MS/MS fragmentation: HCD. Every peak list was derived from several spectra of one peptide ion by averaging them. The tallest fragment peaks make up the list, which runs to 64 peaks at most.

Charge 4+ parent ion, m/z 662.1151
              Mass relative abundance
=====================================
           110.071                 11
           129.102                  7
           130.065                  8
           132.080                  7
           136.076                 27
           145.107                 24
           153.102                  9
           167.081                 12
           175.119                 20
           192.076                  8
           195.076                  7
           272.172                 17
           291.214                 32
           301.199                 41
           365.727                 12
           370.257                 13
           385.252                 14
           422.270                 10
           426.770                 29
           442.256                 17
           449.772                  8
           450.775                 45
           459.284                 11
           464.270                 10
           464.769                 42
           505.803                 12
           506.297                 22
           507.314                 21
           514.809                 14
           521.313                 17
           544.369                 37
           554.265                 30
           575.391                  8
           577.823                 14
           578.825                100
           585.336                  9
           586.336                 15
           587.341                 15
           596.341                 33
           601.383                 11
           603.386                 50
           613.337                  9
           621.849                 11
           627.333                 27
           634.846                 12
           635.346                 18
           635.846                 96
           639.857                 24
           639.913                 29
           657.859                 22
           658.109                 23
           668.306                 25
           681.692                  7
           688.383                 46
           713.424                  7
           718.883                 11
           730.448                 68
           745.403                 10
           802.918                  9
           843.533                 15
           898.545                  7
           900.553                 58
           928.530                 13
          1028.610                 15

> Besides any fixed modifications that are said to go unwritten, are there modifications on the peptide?
Yes: an iTRAQ 4-plex tag on the N-terminus, an iTRAQ 4-plex tag on K2 and an iTRAQ 4-plex tag on K16.

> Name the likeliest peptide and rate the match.
(+144.10)-WK(+144.10)PPMIDNPSYQGIWK(+144.10)PR (very strong, 99%)

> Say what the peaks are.
578.825 [b7²⁺]; 635.846 [b8²⁺]; 730.448 [y4]; 900.553 [y6]; 603.386 [b2]; 688.383 [y10²⁺]; 450.775 [y6²⁺]; 464.769 [b5²⁺]; 544.369 [y3]; 596.341 [y8²⁺]; 554.265 [internal PPMID]; 627.333 [b8-NH3²⁺]; 136.076 [immonium Y]; 668.306 [internal PPMIDN]; 145.107 [cleaved tag]; 639.857 [y9²⁺]; 658.109 [precursor-NH3⁴⁺ M+1]; 506.297 [y7-NH3²⁺]; 657.859 [precursor-NH3⁴⁺]; 175.119 [y1]; 272.172 [y2]; 521.313 [b6²⁺]; 1028.610 [y7]; 843.533 [y5]; 514.809 [y7²⁺]; 928.530 [b5]; 370.257 [internal K(+144.10)P]; 365.727 [y4²⁺]; 459.284 [internal WK(+144.10)]; 718.883 [b10-H2O²⁺]; 745.403 [y11²⁺]; 422.270 [y5²⁺]; 802.918 [y12²⁺]; 575.391 [a2]; 713.424 [y4-NH3]; 681.692 [y16³⁺]

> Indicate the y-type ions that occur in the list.
y1, y2, y3, y4, y5, y6, y7, y8, y9, y10, y11, y12 and y16.

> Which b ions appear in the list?
b2, b5, b6, b7 and b8.

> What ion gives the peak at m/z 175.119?
m/z 175.119 is due to y1, that is, the last residue (R), charge 1+.